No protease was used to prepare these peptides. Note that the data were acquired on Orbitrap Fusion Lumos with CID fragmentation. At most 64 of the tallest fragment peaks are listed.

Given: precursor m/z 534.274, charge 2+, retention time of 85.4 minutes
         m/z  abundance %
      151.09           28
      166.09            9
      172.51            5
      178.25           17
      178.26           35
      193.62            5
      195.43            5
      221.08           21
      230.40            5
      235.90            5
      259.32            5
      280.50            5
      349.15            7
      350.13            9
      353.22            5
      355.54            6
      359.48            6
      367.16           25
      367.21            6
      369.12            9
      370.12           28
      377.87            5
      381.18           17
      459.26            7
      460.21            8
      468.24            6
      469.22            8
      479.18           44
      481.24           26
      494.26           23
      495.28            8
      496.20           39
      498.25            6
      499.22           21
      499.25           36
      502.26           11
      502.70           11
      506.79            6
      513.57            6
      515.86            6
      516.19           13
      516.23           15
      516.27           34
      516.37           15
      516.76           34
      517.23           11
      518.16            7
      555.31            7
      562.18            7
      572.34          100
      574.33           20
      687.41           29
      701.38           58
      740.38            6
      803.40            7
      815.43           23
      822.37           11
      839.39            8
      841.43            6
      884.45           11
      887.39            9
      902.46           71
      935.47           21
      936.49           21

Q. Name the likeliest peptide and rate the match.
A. LPTFLENSF
Est. probability: 99%
Could also be: none in contention

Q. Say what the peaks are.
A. 166.09 -> y1 | 367.16 -> y3 | 496.20 -> y4 | 459.26 -> b4 | 572.34 -> b5 | 701.38 -> b6 | 815.43 -> b7 | 902.46 -> b8 | 349.15 -> y3-H2O | 350.13 -> y3-NH3 | 479.18 -> y4-NH3 | 839.39 -> y7-H2O | 884.45 -> b8-H2O

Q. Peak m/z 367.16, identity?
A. m/z 367.16 is labelled y3, which refers to the last 3 residues (NSF), charge 1+.